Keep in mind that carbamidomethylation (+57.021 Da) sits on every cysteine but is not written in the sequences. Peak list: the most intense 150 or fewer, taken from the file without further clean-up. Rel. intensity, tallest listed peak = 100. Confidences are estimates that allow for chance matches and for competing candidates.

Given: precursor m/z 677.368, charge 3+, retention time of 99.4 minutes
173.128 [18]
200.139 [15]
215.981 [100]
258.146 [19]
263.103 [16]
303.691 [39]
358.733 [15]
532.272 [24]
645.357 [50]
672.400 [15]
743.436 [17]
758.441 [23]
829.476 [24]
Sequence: FDLNNIKENLAIIEQQK
Probability correct: 0.90
Intensity explained: 42%
Bond coverage: 5 of 16
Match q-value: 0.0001
Source protein: Chemotaxis protein (IGS65_005815, A0AAX1K173)
Taxon: Streptococcus mutans
Observed mass: 2029.082 Da
Stretches of unproven order: F1-D2, L3-L10, E14-K17
Peak labels: 532.272 -> y4, 645.357 -> y5, 758.441 -> y6, 829.476 -> y7, 263.103 -> b2, 258.146 -> y2-NH3

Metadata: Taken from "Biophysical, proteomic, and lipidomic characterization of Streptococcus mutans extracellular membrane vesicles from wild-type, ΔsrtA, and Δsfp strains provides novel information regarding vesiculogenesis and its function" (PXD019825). Sample source (organism): Streptococcus mutans serotype C. Conditions of this sample: material: cytoplasmic membrane; medium: Terleckyj defined medium; genotype: sfp deletion. Proteins were subjected to digestion with trypsin. These spectra were measured on Q Exactive HF.